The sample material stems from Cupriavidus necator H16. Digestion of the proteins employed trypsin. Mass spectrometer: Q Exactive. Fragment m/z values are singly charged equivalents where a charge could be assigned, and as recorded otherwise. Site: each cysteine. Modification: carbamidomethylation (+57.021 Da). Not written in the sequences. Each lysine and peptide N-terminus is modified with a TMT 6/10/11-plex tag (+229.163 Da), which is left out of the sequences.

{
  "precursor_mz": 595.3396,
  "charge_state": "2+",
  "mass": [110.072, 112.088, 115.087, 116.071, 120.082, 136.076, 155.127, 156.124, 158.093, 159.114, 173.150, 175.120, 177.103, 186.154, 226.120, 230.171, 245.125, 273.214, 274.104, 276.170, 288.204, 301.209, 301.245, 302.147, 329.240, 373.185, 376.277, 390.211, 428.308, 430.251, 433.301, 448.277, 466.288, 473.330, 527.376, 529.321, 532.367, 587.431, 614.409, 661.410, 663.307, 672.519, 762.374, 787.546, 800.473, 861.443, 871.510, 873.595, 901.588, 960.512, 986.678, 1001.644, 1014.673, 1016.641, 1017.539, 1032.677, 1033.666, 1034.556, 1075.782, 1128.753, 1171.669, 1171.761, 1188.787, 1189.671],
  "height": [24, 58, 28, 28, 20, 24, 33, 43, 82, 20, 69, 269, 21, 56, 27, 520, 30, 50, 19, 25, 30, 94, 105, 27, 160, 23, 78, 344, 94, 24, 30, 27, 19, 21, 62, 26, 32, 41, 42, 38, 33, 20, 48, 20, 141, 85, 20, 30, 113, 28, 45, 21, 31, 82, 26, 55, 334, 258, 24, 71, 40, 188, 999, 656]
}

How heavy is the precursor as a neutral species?
Subtract 1.00728 from the m/z and multiply the result by 2: 1188.665 Da.

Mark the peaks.
175.120  y1
390.211  y4
663.307  y7
762.374  y8
861.443  y9
329.240  b1
428.308  b2
527.376  b3
614.409  b4
800.473  b6
871.510  b7
158.093  y1-NH3
245.125  y2-NH3
302.147  y3-NH3
373.185  y4-NH3
301.245  a1
1189.671  p
274.104  int SAD
112.088  immonium R-NH3
230.171  intact tag

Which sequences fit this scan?
VVVSADAGSR (99%)

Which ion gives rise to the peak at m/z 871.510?
The ion observed at m/z 871.510 is b7. It represents the first 7 residues (VVVSADA), charge 1+.

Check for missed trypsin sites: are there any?
None.